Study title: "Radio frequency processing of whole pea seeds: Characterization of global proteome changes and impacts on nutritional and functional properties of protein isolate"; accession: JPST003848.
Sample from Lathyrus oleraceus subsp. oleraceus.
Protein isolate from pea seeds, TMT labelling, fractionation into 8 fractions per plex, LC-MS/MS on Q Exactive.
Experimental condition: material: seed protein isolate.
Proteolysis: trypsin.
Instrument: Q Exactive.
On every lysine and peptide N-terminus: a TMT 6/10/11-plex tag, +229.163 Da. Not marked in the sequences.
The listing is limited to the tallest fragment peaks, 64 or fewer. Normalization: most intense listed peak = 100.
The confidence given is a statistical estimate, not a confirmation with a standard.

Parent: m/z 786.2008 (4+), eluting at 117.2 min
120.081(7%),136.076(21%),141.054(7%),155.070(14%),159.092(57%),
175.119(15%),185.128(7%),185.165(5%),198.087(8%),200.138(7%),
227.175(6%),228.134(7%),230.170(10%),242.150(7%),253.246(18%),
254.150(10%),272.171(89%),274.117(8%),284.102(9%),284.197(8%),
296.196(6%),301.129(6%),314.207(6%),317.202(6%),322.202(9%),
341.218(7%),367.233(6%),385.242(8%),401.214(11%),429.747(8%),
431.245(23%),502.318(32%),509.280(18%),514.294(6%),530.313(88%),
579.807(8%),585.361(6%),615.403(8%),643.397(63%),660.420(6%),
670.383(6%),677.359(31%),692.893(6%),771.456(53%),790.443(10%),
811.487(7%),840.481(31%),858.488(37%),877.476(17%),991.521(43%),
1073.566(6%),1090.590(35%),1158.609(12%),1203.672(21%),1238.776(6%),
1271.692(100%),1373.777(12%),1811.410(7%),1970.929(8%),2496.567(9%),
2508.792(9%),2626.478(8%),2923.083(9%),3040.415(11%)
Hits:
- SGGVLQSWNLLASLLAVLVNSIYLEPR - very strong
Mods: only the fixed ones | Monoisotopic mass: 3140.7801 Da | Precursor error: -1.9 ppm | Protein match: TMEM205-like domain-containing protein (KIW84_074683, A0A9D4ZYX6) | Position in protein: 402-428 | Organism: Pisum sativum | Neutral mass: 3140.774 Da | Order taken from the database: W8-N9, L11-L15, A16-V17
Ions assigned: y(1)+ +R = 175.119; y(2)+ +P = 272.171; y(3)+ +E = 401.214; y(4)+ +L = 514.294; y(5)+ +Y = 677.359; y(6)+ +I = 790.443; y(7)+ +S = 877.476; y(8)+ +N = 991.521; y(9)+ +V = 1090.590; y(10)+ +L = 1203.672; y(12)+ +AV = 1373.777; y(25)++++ = 692.893; b(1)+ +S = 317.202; b(3)+ +GG = 431.245; b(4)+ +V = 530.313; b(5)+ +L = 643.397; b(6)+ +Q = 771.456; b(7)+ +S = 858.488; b(9)+ +WN = 1158.609; b(10)+ +L = 1271.692; y(9)-NH3+ = 1073.566; b(7)-H2O+ = 840.481; a(4)+ = 502.318; a(5)+ = 615.403; int. LA = 185.128; int. NL-CO = 200.138; int. LL = 227.175; int. NL = 228.134; int. LQ = 242.150; int. SW = 274.117; int. LAV = 284.197; int. SLL-H2O = 296.196; int. WN = 301.129; int. SLL = 314.207; int. VLQ = 341.218; int. LLAS = 385.242; imm Y = 136.076; imm W = 159.092; tag ion = 230.170